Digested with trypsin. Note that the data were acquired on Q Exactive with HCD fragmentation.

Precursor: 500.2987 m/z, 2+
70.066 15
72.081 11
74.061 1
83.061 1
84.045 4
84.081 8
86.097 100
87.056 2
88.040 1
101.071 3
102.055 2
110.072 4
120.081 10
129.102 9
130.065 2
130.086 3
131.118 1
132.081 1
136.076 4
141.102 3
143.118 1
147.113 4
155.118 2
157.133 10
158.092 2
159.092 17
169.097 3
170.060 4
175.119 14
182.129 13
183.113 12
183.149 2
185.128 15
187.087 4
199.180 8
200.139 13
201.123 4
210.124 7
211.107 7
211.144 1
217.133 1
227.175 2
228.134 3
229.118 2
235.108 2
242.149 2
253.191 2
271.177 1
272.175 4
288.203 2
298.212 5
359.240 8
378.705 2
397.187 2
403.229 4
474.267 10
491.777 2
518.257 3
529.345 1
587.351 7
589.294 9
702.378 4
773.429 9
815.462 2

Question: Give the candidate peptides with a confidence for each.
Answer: LALIADIDR
Match probability: 0.90

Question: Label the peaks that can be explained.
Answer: 175.119 y1, 403.229 y3, 518.257 y4, 589.294 y5, 702.378 y6, 815.462 y7, 185.128 b2, 298.212 b3, 158.092 y1-17, 157.133 a2, 491.777 precursor-17^2, 199.180 int. LI-28, 201.123 int. DI-28, 227.175 int. LI, 229.118 int. DI, 86.097 immonium L/I, 88.040 immonium D

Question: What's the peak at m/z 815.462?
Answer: For m/z 815.462, the assignment is y7: the last 7 residues (LIADIDR), charge 1+.

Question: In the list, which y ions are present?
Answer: y1, y3, y4, y5, y6 and y7.

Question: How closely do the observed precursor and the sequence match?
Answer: With a calculated m/z of 500.2953, the error comes to +6.8 ppm.

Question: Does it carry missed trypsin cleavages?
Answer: No.